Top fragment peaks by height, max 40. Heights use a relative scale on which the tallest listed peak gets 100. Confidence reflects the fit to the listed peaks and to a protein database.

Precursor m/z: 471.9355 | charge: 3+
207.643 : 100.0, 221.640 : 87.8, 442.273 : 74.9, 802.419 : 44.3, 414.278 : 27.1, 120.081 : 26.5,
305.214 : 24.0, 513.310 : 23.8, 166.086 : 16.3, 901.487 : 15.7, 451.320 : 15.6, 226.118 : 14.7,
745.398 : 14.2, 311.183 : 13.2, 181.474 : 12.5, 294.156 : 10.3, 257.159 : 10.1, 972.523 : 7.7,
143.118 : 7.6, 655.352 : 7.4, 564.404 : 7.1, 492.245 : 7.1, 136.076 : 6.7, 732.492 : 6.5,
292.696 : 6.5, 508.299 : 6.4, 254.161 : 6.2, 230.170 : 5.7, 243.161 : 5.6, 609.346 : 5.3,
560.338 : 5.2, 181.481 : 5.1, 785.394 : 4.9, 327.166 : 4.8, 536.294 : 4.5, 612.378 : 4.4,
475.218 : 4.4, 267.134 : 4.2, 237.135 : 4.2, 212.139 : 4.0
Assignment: (+304.21)-HAVGPRPQTF (99%)
PTMs: a TMTpro tag on the N-terminus
Formula: C58[13C]7H101N17[15N]2O16
Theoretical neutral mass: 1412.7849 Da
Precursor error: -0.2 ppm
Share of listed intensity explained: 66%
Cleavages seen: 7 of 9
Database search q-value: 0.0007
Cleavage: one end was not made by the enzyme
Ions assigned: Imm-F 120.081, y(1) 166.086, b(1)++ 221.640, int. PQ 226.118, int. PR 254.161, b(2)++ 257.159, y(2) 267.134, whole tag 305.214, int. GPR 311.183, int. PQT 327.166, a(1) 414.278, b(1) 442.273, y(4)-NH3 475.218, y(4) 492.245, b(2) 513.310, b(3) 612.378, y(6) 745.398, y(7)-NH3 785.394, y(7) 802.419, y(8) 901.487, y(9) 972.523

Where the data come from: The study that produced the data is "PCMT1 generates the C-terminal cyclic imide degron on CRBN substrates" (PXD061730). Species listed for the study: Homo sapiens and Mus musculus. Conditions of this sample: run type: fraction series; material: hippocampus; tmt channels: wild type and Crbn knockout mice (4 each); fraction: 10. Cleaved with trypsin. Instrument: Orbitrap Eclipse; fragmentation: HCD.